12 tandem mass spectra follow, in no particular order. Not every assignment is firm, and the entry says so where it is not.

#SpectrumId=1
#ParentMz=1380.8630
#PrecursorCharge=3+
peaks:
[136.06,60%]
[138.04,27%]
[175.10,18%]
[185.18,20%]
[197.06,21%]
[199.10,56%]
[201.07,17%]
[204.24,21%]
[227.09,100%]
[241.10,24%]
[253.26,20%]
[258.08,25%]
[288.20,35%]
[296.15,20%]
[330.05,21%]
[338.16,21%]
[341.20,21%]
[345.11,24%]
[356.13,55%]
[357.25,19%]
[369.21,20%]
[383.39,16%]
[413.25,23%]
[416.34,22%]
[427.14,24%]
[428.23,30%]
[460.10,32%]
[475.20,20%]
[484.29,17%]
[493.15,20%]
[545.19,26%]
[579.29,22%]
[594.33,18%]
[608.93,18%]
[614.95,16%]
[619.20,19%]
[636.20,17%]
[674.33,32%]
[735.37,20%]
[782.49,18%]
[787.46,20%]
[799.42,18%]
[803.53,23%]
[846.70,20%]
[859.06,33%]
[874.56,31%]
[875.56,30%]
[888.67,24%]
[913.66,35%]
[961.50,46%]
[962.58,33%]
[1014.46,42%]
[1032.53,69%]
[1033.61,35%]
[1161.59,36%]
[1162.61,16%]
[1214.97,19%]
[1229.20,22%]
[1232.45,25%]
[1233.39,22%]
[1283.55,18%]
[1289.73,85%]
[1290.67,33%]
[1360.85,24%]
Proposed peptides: no confident match

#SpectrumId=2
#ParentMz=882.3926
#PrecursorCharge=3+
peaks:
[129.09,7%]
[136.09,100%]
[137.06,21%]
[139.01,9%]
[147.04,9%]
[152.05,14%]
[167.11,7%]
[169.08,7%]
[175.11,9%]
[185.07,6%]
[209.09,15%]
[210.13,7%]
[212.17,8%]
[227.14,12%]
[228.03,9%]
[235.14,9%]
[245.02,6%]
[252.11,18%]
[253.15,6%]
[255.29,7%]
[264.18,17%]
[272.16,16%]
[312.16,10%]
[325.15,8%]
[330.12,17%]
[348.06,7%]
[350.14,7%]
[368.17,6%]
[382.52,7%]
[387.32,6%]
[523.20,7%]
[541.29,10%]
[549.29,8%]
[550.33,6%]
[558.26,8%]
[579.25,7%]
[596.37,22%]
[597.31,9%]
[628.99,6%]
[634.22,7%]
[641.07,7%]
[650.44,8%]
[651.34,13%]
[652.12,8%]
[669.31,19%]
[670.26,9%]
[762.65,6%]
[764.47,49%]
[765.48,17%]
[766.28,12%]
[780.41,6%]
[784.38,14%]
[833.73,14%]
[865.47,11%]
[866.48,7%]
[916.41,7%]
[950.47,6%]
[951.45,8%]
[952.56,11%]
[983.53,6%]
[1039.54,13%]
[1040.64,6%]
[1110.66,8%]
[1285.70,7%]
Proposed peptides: none found

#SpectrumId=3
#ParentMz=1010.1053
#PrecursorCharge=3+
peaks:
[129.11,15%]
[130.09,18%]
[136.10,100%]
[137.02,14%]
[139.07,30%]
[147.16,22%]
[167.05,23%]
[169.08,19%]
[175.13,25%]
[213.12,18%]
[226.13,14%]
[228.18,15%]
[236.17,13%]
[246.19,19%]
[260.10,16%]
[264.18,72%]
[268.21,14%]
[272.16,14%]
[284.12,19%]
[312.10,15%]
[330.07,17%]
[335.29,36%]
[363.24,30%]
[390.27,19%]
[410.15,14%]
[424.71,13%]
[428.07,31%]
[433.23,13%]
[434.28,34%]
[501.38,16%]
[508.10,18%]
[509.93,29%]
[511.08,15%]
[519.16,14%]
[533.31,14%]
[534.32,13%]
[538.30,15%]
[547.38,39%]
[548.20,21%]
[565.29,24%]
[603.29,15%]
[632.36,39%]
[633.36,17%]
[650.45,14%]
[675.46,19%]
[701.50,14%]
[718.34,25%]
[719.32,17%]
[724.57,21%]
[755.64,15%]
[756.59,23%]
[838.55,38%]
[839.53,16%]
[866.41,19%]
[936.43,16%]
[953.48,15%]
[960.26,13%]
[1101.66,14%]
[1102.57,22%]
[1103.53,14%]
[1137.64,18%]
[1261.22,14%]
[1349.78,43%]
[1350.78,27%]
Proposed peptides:
#1 S(+79.97)PPVAMETASTGMAAVPDALDHS(+79.97)PSSTLK	90%
Residues whose order the peaks leave open: S1-V16, P17-D21, H22-S23, S25-T27
Assignments:
mz,ion
147.16,y1
260.10,y2
268.21,y5++
632.36,y6
936.43,y8
724.57,y13++
129.11,y1-H2O
130.09,y1-NH3
701.50,y7-H3PO4
838.55,y8-H3PO4
1137.64,y11-H3PO4
1349.78,y13-H3PO4
167.05,b2-H3PO4
264.18,b3-H3PO4
363.24,b4-H3PO4
434.28,b5-H3PO4
565.29,b6-H3PO4
866.41,b9-H3PO4
433.23,a4
953.48,y9-H3PO4 or b10-H3PO4
633.36,y6 isotope
839.53,y8-H3PO4 isotope

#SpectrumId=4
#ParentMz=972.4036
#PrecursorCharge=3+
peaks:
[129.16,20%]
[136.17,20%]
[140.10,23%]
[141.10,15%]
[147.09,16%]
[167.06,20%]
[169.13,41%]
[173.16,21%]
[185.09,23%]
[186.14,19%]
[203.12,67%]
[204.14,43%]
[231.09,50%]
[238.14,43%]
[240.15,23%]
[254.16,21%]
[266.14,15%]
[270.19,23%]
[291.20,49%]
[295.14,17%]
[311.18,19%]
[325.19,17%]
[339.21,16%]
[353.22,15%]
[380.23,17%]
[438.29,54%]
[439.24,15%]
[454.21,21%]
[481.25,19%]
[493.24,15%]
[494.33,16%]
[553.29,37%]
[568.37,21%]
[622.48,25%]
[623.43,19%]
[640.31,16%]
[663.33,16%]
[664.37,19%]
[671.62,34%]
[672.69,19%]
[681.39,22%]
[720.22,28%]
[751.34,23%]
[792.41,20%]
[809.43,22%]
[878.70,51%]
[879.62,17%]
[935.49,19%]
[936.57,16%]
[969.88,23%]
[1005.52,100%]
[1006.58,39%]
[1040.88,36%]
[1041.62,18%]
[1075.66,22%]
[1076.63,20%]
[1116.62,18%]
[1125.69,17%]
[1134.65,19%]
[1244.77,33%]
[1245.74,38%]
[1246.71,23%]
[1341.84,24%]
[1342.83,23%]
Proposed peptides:
#1 TEGDS(+79.97)PAAALS(+79.97)PQMHQEPVQQDFSGK	98%
Residues whose order the peaks leave open: T1-E2, G3-S11, P12-Q16, P18-V19
Assignments:
mz,ion
147.09,y1
204.14,y2
291.20,y3
438.29,y4
553.29,y5
681.39,y6
809.43,y7
1005.52,y9
1134.65,y10
878.70,y15++
231.09,b2
129.16,y1-H2O
663.33,y6-H2O
792.41,y7-NH3
270.19,b3-H2O
640.31,b7-H3PO4
720.22,b7-H2O
203.12,a2
439.24,y4 isotope
1006.58,y9 isotope

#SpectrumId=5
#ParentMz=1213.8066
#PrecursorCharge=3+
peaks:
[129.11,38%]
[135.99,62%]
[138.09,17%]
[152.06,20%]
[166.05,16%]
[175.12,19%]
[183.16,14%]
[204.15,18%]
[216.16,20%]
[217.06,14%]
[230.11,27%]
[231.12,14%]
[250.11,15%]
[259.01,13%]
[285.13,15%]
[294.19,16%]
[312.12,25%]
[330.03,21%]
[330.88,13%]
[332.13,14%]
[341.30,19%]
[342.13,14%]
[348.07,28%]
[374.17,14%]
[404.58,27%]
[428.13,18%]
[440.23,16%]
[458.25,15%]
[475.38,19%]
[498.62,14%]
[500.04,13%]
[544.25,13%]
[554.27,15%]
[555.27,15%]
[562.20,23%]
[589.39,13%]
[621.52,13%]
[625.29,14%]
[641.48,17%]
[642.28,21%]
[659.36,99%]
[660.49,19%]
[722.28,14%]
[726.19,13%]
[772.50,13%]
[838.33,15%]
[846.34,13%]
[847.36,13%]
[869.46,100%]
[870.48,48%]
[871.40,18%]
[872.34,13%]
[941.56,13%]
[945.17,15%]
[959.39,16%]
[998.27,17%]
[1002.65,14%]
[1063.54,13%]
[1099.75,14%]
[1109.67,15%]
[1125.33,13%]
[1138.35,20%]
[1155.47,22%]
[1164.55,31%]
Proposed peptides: unknown

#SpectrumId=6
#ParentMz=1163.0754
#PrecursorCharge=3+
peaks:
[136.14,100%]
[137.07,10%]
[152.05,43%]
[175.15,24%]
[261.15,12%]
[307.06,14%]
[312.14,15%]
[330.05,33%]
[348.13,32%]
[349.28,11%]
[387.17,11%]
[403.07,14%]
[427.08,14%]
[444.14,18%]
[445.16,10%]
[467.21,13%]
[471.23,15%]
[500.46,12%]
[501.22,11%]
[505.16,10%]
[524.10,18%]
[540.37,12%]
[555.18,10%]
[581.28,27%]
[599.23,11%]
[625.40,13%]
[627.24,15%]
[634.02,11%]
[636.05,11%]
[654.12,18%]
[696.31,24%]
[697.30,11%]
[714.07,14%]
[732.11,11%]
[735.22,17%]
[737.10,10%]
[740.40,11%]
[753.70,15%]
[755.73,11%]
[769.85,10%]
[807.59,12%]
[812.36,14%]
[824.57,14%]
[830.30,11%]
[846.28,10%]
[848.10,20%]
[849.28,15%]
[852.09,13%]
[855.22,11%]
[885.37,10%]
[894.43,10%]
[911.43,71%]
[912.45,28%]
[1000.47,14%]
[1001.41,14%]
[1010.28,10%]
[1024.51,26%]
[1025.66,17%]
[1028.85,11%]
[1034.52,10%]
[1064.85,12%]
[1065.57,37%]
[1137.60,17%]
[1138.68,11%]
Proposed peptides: unassigned

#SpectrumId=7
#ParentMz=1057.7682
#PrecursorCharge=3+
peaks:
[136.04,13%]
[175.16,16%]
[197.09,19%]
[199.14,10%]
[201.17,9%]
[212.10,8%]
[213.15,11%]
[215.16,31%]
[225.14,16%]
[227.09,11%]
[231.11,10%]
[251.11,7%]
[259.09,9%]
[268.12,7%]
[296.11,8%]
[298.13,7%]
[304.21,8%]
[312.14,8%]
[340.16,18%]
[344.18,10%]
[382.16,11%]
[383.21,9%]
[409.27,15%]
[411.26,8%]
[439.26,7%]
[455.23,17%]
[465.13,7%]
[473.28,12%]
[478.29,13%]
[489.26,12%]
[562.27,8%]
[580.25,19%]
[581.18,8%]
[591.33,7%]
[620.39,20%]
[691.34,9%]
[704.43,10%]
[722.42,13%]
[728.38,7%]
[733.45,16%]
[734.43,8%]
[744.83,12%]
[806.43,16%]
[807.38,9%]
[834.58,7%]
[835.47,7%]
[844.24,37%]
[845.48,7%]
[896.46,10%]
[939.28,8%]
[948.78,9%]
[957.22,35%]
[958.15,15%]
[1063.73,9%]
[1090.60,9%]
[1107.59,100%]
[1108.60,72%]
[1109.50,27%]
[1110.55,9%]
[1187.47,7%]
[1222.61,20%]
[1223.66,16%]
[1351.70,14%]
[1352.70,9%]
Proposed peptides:
#1 ELDDIS(+79.97)LT(+79.97)PDPEPTHEDPNYLMANER	98%
Residues whose order the peaks leave open: E1-D4, I5-D10, P11-E12, P13-T14, P18-N19, A23-N24
Assignments:
mz,ion
175.16,y1
304.21,y2
489.26,y4
620.39,y5
733.45,y6
896.46,y7
1107.59,y9
1222.61,y10
1351.70,y11
744.83,y12++
844.24,y14++
957.22,y16++
473.28,b4
1090.60,y9-NH3
225.14,b2-H2O
340.16,b3-H2O
455.23,b4-H2O
215.16,a2
136.04,imm. Y
734.43,y6 isotope
1108.60,y9 isotope
1223.66,y10 isotope
1352.70,y11 isotope

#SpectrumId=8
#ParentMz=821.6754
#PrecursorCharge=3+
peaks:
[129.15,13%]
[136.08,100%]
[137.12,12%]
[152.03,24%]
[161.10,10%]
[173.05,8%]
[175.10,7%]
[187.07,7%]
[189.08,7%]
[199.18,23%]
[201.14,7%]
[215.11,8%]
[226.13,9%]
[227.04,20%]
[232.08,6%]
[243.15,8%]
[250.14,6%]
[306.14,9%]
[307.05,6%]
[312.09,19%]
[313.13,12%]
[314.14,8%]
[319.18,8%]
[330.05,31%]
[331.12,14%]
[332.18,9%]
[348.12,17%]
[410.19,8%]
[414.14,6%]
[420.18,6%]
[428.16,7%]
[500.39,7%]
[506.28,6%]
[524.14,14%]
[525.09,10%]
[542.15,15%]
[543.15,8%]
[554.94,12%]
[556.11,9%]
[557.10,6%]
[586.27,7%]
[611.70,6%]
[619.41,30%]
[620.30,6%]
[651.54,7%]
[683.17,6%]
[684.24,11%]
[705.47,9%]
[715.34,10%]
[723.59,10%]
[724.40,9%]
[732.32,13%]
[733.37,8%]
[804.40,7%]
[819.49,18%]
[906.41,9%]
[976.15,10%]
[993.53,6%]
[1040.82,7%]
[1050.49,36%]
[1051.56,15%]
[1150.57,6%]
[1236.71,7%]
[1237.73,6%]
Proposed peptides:
#1 STPESGES(+79.97)DKESVGSSSLGNEGSR	35%
#2 STPES(+79.97)GESDKESVGSSSLGNEGSR	35%
#3 ST(+79.97)PESGESDKESVGSSSLGNEGSR	15%
#4 STPESGESDKES(+79.97)VGSSSLGNEGSR	10%
The fragments leave the site open.
Assignments for the leading candidate:
mz,ion
175.10,y1
319.18,y3
619.41,y6
732.32,y7
819.49,y8
410.19,y8++
906.41,y9
993.53,y10
1050.49,y11
1236.71,y13
189.08,b2
715.34,y7-NH3
976.15,y20-H3PO4++
1040.82,y21-H3PO4++
161.10,a2
620.30,y6 isotope
1051.56,y11 isotope
1237.73,y13 isotope

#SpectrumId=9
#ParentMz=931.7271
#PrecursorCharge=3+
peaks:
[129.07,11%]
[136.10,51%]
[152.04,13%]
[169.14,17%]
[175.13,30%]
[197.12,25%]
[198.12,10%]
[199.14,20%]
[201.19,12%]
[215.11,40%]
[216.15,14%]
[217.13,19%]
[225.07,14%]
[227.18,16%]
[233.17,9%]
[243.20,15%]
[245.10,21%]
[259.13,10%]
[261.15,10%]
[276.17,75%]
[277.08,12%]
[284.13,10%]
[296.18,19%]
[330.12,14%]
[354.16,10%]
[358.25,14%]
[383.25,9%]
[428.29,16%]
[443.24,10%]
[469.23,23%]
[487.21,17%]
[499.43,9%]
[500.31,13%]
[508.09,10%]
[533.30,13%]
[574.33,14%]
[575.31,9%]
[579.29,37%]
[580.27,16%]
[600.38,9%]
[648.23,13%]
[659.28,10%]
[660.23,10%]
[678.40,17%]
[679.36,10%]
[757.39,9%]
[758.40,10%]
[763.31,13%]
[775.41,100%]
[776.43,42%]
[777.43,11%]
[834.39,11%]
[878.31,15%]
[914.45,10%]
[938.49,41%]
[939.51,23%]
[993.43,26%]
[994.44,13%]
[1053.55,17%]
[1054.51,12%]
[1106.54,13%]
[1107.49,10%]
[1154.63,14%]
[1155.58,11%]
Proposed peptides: not identified

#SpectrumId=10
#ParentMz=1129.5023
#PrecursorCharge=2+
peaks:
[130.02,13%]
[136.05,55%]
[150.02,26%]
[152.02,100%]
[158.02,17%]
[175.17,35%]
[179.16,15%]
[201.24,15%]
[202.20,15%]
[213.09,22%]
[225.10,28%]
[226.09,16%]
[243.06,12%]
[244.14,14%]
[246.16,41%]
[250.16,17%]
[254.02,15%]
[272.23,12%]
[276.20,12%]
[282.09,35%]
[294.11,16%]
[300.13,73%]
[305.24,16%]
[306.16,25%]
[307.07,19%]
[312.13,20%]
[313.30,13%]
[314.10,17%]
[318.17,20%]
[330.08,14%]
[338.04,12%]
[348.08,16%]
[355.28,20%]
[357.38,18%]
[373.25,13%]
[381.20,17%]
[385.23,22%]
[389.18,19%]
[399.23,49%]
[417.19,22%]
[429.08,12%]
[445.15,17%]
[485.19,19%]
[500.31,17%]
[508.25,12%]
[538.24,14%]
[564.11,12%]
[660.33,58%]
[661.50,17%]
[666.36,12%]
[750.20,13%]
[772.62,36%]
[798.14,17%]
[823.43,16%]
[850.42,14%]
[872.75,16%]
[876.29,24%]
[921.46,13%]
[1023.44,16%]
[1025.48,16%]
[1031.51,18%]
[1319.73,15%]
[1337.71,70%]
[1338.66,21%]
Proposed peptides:
#1 DTTVISHS(+79.97)PNTSYDTALEAR	98%
Residues whose order the peaks leave open: D1-T3, I5-S8, P9-T11, S12-D14, T15-E18
Assignments:
mz,ion
175.17,y1
246.16,y2
660.33,y6
1025.48,y9
1337.71,y12
318.17,b3
417.19,b4
772.62,y14-H3PO4++
300.13,b3-H2O
399.23,b4-H2O
823.43,b8-H3PO4
389.18,a4
136.05,imm. Y
661.50,y6 isotope
1338.66,y12 isotope

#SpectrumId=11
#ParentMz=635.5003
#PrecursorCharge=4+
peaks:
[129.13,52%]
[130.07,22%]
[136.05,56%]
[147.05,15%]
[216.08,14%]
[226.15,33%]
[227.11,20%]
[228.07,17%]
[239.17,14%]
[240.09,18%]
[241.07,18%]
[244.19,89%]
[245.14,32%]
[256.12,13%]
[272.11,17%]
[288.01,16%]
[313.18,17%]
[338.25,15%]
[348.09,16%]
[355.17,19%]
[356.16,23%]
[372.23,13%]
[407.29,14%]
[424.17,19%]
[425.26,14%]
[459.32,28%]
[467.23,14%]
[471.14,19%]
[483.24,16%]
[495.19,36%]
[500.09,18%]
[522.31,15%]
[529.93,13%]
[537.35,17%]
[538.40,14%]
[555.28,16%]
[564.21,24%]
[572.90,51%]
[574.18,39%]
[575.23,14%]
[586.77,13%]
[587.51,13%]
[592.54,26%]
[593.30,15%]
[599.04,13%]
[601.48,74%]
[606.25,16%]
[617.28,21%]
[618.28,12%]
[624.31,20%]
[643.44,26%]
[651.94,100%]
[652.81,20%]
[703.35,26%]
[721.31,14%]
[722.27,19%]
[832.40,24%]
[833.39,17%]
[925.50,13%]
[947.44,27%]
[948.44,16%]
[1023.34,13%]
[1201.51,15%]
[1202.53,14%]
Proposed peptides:
#1 QKS(+79.97)DAEEDGVTGS(+79.97)QDEEDSKPK	95%
Residues whose order the peaks leave open: Q1-S3, D4-Q14
Assignments:
mz,ion
147.05,y1
244.19,y2
372.23,y3
459.32,y4
574.18,y5
703.35,y6
832.40,y7
947.44,y8
424.17,b3
226.15,y2-H2O
572.90,y10-H3PO4++
1201.51,y11-H3PO4
651.94,y12-H3PO4++
239.17,b2-H2O
240.09,b2-NH3
721.31,b6-H2O
722.27,b6-NH3
1023.34,b9-NH3
129.13,y1-H2O or b2++
575.23,y5 isotope
833.39,y7 isotope
948.44,y8 isotope
1202.53,y11-H3PO4 isotope

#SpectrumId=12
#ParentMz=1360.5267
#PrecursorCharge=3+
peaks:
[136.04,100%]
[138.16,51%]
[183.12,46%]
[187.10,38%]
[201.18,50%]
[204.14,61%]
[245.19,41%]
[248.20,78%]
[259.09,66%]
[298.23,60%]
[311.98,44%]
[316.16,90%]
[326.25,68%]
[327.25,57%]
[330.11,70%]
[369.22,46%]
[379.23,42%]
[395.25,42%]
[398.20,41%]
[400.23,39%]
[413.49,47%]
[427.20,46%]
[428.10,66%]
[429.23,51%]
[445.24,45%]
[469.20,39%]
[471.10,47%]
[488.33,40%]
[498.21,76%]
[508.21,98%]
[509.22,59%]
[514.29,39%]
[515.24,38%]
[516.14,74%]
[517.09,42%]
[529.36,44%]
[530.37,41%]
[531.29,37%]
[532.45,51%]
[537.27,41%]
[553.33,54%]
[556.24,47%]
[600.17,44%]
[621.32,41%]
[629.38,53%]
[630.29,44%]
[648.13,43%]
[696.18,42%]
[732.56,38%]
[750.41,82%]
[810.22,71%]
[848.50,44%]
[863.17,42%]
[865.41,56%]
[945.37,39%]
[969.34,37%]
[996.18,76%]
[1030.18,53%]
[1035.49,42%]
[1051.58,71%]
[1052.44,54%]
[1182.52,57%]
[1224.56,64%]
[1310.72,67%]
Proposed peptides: no reliable match

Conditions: Taxon: Mus musculus. MS/MS acquired on Orbitrap Fusion Lumos. MS2 resolution: low (0.5 m/z tolerance).